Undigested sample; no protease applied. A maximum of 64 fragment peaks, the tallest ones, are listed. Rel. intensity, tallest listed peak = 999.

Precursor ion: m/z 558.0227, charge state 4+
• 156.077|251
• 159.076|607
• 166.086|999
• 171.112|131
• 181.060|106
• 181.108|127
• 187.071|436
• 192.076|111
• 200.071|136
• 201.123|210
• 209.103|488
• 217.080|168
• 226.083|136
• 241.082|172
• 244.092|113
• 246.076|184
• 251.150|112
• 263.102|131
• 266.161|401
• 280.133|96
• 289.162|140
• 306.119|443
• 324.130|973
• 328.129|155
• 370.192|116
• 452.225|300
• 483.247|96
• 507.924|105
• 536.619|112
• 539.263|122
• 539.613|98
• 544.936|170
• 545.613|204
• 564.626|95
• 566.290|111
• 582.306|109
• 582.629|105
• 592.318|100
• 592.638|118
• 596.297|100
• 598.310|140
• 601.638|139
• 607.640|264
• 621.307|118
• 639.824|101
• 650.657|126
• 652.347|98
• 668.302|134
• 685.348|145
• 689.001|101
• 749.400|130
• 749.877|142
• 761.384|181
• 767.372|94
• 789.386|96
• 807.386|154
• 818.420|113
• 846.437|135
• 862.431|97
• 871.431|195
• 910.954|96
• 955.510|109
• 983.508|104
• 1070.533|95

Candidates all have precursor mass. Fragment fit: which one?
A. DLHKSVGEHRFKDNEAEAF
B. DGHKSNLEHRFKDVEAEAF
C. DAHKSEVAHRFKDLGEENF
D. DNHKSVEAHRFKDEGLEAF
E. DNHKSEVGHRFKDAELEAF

Selected: C, DAHKSEVAHRFKDLGEENF. Matched b and y ions stand at 1 for A, 1 for B, 18 for C, 1 for D and 1 for E.

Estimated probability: 0.99
Marked peaks: 159.076: a2; 166.086: y1; 171.112: int. VA; 181.108: int. AH-CO; 187.071: b2; 209.103: int. AH; 217.080: int. SE; 226.083: int. EN-H2O; 244.092: int. EN; 263.102: y2-NH3; 266.161: int. HK; 280.133: y2; 306.119: b3-H2O; 324.130: b3; 452.225: b4; 507.924: b13 3+; 539.263: b5; 545.613: b14 3+; 564.626: b15 3+; 566.290: b10 2+; 607.640: b16 3+; 639.824: b11 2+; 650.657: b17 3+; 668.302: b6; 761.384: b13 2+; 767.372: b7; 846.437: b15 2+; 910.954: b16 2+